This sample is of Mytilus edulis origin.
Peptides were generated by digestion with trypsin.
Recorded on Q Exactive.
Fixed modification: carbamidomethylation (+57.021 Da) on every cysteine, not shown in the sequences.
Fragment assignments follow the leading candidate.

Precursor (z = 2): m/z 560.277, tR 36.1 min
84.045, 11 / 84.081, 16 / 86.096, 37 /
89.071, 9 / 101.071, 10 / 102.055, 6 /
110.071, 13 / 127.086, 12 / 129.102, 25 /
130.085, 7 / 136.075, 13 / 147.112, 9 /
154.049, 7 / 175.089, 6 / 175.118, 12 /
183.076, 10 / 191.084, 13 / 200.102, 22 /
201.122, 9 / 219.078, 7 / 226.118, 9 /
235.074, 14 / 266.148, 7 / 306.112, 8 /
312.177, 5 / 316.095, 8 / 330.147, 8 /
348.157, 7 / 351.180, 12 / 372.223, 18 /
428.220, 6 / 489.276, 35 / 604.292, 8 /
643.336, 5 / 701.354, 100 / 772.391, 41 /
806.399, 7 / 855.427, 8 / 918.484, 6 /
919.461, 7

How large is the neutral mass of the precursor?
With 1.00728 as the proton mass, (m/z − 1.00728) × 2 = 1118.539 Da.

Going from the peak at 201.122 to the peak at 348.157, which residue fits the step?
Here the gap is 147.035, a match for methionine (M) with oxidation with its residue mass of 147.035.

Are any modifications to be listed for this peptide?
Yes, the peptide has oxidation on M3.

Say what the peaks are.
175.118 is y(1) | 489.276 is y(5) | 701.354 is y(7) | 351.180 is y(7)(2+) | 772.391 is y(8) | 201.122 is b(2) | 348.157 is b(3) | 855.427 is y(9)-CH4SO | 330.147 is b(3)-H2O | 191.084 is internal M[+15.9949]A-CO | 219.078 is internal M[+15.9949]A | 235.074 is internal SM[+15.9949] | 306.112 is internal SM[+15.9949]A | 86.096 is L/I immonium

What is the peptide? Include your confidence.
LSM[+15.9949]APDGGISR
Confidence: very high, 99%
Alternatives: none

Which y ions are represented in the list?
y1, y5, y7 and y8.

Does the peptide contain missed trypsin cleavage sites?
No site was missed.

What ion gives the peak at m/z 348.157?
The peak at m/z 348.157 belongs to b(3), i.e. the first 3 residues (LSM), charge 1+.

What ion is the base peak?
The ion y(7) gives the peak at m/z 701.354; it corresponds to the last 7 residues (PDGGISR), charge 1+.